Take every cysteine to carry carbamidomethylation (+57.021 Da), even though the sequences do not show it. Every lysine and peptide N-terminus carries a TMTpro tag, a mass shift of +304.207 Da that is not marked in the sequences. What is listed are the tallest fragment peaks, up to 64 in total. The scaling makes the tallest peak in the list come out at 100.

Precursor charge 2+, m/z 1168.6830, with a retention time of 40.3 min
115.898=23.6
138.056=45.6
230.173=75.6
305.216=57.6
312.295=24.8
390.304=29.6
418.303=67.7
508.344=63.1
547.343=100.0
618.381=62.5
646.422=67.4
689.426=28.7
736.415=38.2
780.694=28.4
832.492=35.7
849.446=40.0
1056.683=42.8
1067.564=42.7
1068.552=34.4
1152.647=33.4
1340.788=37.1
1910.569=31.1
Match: IEAACFATIKDGK
Posterior probability: 0.99
Formula: C86[13C]21H177N19[15N]6O29S | Matched intensity: 49% | Protein match: Isocitrate dehydrogenase [NAD] subunit alpha, mitochondrial (Idh3a, Q9D6R2) | Position in protein: 327-339 | Taxon: Mus musculus | Order taken from the database: F6-A7, T8-D11, G12-K13
Explained peaks:
115.898=23.6 n/a
138.056=45.6 n/a
230.173=75.6 n/a
305.216=57.6 intact tag
312.295=24.8 n/a
390.304=29.6 a1
418.303=67.7 b1
508.344=63.1 y2
547.343=100.0 b2
618.381=62.5 b3
646.422=67.4 n/a
689.426=28.7 b4
736.415=38.2 n/a
780.694=28.4 n/a
832.492=35.7 n/a
849.446=40.0 b5
1056.683=42.8 n/a
1067.564=42.7 b7
1068.552=34.4 n/a
1152.647=33.4 n/a
1340.788=37.1 n/a
1910.569=31.1 n/a

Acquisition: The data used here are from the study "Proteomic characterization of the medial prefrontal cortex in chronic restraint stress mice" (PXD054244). The origin of the sample is Mus musculus. The proteins were cleaved with trypsin. Acquired on Orbitrap Fusion Lumos.